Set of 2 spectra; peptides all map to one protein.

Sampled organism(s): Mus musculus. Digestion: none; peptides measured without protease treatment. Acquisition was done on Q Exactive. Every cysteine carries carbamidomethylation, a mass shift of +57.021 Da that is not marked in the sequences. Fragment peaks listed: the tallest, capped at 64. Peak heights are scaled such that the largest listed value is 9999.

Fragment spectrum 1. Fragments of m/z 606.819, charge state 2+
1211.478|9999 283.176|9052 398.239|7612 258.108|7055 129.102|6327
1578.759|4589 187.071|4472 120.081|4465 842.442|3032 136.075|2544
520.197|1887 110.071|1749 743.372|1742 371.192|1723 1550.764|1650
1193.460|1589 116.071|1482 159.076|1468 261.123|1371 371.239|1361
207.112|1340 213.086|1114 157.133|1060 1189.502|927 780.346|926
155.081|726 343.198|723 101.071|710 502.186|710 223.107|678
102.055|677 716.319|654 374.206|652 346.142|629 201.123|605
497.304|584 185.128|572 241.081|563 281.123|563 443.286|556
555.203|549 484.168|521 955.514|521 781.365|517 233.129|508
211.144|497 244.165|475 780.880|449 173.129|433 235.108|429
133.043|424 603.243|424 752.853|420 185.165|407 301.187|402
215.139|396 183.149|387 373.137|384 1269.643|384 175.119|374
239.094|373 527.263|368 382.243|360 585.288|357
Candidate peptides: {"DAAIVDMVPGKP": "very strong"}
Ions assigned: 116.071 y1, 244.165 y2, 301.187 y3, 398.239 y4, 497.304 y5, 743.372 y7, 842.442 y8, 955.514 y9, 187.071 b2, 258.108 b3, 371.192 b4, 585.288 b6, 716.319 b7, 283.176 y3-H2O, 159.076 a2, 343.198 a4, 346.142 internal VDM, 382.243 internal VPGK

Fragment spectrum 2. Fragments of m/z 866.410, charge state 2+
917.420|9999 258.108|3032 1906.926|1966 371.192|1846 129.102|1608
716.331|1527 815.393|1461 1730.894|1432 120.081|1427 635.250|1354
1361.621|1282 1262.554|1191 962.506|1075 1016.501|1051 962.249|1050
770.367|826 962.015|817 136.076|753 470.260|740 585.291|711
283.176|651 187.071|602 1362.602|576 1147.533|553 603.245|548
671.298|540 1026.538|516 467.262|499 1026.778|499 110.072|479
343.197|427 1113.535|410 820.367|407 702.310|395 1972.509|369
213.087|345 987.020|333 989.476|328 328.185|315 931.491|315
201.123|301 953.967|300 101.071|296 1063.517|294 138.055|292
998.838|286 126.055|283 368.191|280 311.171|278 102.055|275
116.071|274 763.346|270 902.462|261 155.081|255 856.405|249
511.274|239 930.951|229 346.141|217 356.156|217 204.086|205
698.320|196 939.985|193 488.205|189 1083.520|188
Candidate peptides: {"DAAIVDMVPGKPMCVE": "very strong"}
Ions assigned: 635.250 y5, 763.346 y6, 820.367 y7, 917.420 y8, 1147.533 y10, 1262.554 y11, 1361.621 y12, 187.071 b2, 258.108 b3, 371.192 b4, 470.260 b5, 585.291 b6, 716.331 b7, 815.393 b8, 698.320 b7-H2O, 343.197 a4, 155.081 internal PG, 283.176 internal PGK, 328.185 internal IVD, 346.141 internal VDM, 671.298 internal PGKPMC, 102.055 imm(E)

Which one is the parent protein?
Elongation factor 1-alpha 1 (Eef1a1, P10126).

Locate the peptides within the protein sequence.
DAAIVDMVPGKP (398-409), DAAIVDMVPGKPMCVE (398-413).

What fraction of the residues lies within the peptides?
In residues: 16 of 462, or 3%.